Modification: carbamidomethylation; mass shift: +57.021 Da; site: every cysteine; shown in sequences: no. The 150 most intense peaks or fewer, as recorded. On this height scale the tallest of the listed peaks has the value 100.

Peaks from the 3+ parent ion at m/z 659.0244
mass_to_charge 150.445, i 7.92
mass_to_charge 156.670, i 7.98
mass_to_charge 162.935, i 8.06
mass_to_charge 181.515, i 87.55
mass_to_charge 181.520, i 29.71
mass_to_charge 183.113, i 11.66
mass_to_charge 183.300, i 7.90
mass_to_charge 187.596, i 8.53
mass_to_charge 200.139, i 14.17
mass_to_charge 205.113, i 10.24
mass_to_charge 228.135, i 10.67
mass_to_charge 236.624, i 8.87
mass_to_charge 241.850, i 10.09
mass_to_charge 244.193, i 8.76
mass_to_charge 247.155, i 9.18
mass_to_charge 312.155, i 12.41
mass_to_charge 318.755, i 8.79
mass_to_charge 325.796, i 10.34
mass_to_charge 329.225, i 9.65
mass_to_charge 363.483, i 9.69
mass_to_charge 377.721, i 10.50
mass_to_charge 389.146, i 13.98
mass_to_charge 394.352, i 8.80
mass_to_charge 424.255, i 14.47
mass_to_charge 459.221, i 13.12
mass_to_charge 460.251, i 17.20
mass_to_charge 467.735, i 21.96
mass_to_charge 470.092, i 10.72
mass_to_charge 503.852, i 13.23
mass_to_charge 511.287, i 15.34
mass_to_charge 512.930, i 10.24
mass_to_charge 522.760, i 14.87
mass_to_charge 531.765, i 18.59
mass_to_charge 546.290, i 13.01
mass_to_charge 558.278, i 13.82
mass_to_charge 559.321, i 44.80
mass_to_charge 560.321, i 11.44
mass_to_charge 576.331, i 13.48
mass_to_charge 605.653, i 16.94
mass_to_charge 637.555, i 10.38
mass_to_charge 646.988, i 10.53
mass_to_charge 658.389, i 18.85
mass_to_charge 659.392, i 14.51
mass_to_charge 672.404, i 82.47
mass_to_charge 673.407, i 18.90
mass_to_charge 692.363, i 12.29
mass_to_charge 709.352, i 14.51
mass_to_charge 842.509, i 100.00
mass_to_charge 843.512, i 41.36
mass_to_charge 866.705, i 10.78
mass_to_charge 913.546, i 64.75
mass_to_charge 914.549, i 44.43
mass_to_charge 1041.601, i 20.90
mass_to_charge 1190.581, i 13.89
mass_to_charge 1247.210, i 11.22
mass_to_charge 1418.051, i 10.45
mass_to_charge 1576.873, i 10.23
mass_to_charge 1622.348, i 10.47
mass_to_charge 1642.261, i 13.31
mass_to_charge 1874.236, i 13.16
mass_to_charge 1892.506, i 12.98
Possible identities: {"QVTLSYNQQAGLLVNGAAK": "99%"}
PTMs: none
Formula: C86H143N25O28
Calculated mass: 1974.0534 Da
From protein: Right handed beta helix domain-containing protein (CHLRE_17g731500v5, A0A2K3CR08)
Protein positions: 587-605
Measured neutral mass: 1974.051 Da
Peaks accounted for: 200.14 is a2, 228.14 is b2, 312.16 is b3-NH3, 424.26 is b4-H2O, 460.25 is y5, 511.29 is b5-H2O, 559.32 is y6, 560.32 is y6 isotope, 672.40 is y7, 673.41 is y7 isotope, 692.36 is b6, 842.51 is y9, 843.51 is y9 isotope, 913.55 is y10, 914.55 is y10 isotope, 1041.60 is y11, 1190.58 is b11

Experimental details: Organism: Chlamydomonas reinhardtii. Sample details: strain: CC-4422 (dhc1b-3, mt+); genotype: dhc1b-3 temperature-sensitive dynein-2 heavy chain mutant; material: cilia; treatment: 34 °C for 10 hours, in situ DSSO cross-linking; medium: Tris-acetate-phosphate (TAP); extract: DSSO cross-linked peptides, size exclusion chromatography fraction; fraction: SEC C4. Digestion enzyme: trypsin. Source instrument: Orbitrap Eclipse.